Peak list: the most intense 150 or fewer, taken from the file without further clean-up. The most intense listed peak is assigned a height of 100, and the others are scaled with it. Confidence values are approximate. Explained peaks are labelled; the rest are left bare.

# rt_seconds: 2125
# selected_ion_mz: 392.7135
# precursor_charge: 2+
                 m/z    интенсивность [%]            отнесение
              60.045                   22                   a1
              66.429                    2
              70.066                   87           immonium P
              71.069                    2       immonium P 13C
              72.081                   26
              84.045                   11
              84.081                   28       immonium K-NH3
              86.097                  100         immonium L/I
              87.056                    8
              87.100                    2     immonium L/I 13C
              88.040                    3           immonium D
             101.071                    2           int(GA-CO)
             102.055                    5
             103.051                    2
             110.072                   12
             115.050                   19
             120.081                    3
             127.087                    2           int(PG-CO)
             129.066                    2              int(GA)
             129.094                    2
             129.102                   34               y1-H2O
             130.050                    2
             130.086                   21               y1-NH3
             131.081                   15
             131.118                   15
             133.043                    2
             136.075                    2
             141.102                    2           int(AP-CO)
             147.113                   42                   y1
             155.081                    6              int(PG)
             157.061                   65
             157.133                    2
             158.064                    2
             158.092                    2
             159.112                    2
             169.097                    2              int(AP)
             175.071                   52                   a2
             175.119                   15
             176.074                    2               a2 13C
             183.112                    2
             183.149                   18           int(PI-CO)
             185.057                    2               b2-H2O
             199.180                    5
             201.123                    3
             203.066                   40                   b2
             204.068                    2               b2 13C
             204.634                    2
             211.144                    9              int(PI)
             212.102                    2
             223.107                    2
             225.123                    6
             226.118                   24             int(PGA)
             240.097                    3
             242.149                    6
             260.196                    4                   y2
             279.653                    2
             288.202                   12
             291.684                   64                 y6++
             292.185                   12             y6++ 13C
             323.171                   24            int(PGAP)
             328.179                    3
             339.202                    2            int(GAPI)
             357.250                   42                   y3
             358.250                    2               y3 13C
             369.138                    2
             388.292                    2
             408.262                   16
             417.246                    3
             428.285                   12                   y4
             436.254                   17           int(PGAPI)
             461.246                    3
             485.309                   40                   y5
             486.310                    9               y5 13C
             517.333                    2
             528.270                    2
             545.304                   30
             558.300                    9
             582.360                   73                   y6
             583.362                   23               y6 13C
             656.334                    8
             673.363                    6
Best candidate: SDPGAPIK [very high, 99%]
Elemental formula: C34H57N9O12; Calculated mass: 783.4127 Da; Precursor mass error: -0.3 ppm; Explained intensity: 71%; Bonds covered: 6 of 7; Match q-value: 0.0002; Taxon: Mus musculus; Precursor neutral mass: 783.412 Da; Order not shown by the fragments: S1-D2

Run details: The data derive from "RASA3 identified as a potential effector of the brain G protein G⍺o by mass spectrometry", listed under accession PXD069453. This one is from Mus musculus. The sample: material: whole brain lysate immunoprecipitate; treatment: anti-Gαo IP, GDP; dose: 100 µM nucleotide; extract: gel plug in-gel tryptic digest. Digestion: trypsin. Acquired on Q Exactive Plus.